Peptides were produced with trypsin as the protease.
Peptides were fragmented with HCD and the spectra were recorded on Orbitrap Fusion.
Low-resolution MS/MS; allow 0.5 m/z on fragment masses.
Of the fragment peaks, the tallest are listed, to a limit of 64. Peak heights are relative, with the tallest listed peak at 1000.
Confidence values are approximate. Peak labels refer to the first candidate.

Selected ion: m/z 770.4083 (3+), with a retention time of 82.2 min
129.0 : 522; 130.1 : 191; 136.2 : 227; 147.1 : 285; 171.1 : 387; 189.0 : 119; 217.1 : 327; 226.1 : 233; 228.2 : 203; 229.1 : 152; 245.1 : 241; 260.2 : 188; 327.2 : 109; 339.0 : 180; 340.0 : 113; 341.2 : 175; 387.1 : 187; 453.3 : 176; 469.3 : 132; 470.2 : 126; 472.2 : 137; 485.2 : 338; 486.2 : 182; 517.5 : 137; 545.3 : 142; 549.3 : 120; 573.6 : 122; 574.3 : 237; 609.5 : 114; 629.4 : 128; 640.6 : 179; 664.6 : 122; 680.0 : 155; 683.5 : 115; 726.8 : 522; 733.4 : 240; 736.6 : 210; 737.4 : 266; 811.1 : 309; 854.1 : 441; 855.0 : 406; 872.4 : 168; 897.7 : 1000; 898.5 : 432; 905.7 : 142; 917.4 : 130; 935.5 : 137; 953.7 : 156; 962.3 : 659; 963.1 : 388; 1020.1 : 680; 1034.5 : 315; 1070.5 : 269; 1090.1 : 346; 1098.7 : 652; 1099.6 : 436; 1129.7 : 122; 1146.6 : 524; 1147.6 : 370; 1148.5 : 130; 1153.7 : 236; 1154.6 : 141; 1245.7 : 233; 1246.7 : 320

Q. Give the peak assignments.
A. 129.0: y_1-H2O+ | 147.1: y_1+ | 171.1: b_2+ | 260.2: y_2+ | 387.1: b_4+ | 485.2: y_4+ | 517.5: y_9++ | 574.3: y_10++ | 680.0: y_12++ | 737.4: y_13++ | 854.1: y_15++ | 897.7: y_16++ | 962.3: y_8+ or y_17++ | 1070.5: y_19++ | 1098.7: y_20++ | 1129.7: y_10-NH3+ | 1146.6: y_10+ | 1147.6: y_10+ M+1 | 1245.7: y_11+

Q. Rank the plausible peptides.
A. LGTDESSFNLVLASRSFPQLK
Chance of being right: 99%

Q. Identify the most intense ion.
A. The annotation at m/z 897.7 is y_16++, which stands for the last 16 residues (SSFNLVLASRSFPQLK), charge 2+.